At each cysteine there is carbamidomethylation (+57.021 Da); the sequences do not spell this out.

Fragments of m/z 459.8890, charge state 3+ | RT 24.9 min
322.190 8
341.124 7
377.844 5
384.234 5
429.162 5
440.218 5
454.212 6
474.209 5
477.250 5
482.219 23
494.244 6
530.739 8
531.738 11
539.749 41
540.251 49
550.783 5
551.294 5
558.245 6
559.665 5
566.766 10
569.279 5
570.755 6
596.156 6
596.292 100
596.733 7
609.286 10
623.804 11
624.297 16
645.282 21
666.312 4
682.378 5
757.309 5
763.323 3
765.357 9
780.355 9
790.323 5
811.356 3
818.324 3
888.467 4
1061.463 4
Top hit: WLNRYYCFR
How sure: confident
Bonds covered: 5 of 8
Order not fixed by the main ion series: N3-Y5, F8-R9
Matched peaks:
- y2, 322.190
- y3, 482.219
- y4, 645.282
- y7^2, 539.749
- y8^2, 596.292
- y6-NH3^2, 474.209
- y7-NH3, 1061.463
- p-NH3^3, 454.212
- int(LNR), 384.234
- y7^2 13C, 540.251

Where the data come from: organism=Ovis aries. Protein cleavage by trypsin. The spectra were recorded on timsTOF Pro.